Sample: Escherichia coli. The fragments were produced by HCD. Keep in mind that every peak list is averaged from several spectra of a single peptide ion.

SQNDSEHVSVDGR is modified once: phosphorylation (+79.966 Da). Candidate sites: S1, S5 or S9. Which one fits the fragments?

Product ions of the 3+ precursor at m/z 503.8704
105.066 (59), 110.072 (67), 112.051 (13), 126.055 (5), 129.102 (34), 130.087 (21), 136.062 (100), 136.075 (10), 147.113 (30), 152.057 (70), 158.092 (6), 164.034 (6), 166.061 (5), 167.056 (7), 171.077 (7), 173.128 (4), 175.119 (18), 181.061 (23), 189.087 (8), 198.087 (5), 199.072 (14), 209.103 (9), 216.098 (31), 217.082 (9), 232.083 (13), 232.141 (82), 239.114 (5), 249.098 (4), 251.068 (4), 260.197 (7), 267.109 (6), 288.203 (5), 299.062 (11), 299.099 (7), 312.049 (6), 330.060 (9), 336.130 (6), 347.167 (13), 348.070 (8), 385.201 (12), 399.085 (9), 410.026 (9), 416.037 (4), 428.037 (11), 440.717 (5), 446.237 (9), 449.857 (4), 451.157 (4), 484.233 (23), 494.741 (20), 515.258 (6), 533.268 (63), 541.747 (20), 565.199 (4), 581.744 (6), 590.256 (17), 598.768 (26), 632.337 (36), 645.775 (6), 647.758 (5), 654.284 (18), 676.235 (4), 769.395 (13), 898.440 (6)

The ions b2 at 216.098 and y11^2 at 647.758 fit S5 and not S1. Looking at y5 at 533.268, y6 at 632.337 and y7 at 769.395, the match is with S5, not with S9. Assigned site S5: SQNDS[+79.9663]EHVSVDGR.

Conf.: secure, 99%
Fragment matches: 232.141 (y2) | 110.072 (Imm-H) | 533.268 (y5) | 632.337 (y6) | 216.098 (b2) | 598.768 (y11-H3PO4^2) | 484.233 (y9-H3PO4^2) | 541.747 (y10-H3PO4^2) | 175.119 (y1) | 199.072 (b2-NH3) | 347.167 (y3) | 769.395 (y7) | 385.201 (y7^2) | 446.237 (y4) | 898.440 (y8) | 267.109 (internal EH) | 515.258 (y5-H2O) | 158.092 (y1-NH3) | 198.087 (b2-H2O) | 647.758 (y11^2) | 239.114 (internal EH-CO) | 440.717 (y8-H2O^2) | 249.098 (internal EH-H2O)